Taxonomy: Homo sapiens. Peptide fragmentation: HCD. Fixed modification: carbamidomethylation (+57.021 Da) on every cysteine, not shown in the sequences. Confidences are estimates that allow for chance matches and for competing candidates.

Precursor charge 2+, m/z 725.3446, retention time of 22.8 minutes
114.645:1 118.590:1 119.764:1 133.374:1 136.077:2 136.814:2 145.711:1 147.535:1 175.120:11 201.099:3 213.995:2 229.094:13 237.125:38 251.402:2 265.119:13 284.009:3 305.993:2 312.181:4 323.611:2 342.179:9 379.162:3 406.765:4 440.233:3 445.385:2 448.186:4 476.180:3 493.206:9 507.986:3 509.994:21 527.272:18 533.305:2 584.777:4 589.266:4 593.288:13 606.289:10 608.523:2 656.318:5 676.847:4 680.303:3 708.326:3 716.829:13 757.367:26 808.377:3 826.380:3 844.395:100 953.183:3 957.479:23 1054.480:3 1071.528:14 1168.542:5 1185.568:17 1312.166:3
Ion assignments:
m/z 175.120: y1 +R
m/z 312.181: y2 +H
m/z 440.233: y3 +Q
m/z 527.272: y4 +S
m/z 656.318: y5 +E
m/z 757.367: y6 +T
m/z 844.395: y7 +S
m/z 957.479: y8 +L
m/z 1071.528: y9 +N
m/z 1185.568: y10 +N
m/z 593.288: y10²⁺
m/z 265.119: b2 +TY
m/z 379.162: b3 +N
m/z 493.206: b4 +N
m/z 606.289: b5 +L
m/z 826.380: y7-H2O
m/z 1168.542: y10-NH3
m/z 584.777: y10-NH3²⁺
m/z 476.180: b4-NH3
m/z 589.266: b5-NH3
m/z 237.125: a2
m/z 716.829: p-NH3²⁺
m/z 201.099: internal NN-CO
m/z 229.094: internal NN
m/z 342.179: internal NNL
m/z 136.077: immonium Y
Possible sequences:
#1 TYNNLSTESQHR [secure, 99%]
Calculated monoisotopic mass: 1448.6644 Da | Mass error: +7.1 ppm | Explained intensity: 82% | Cleavages seen: 10 of 11 | Order taken from the database: T1-Y2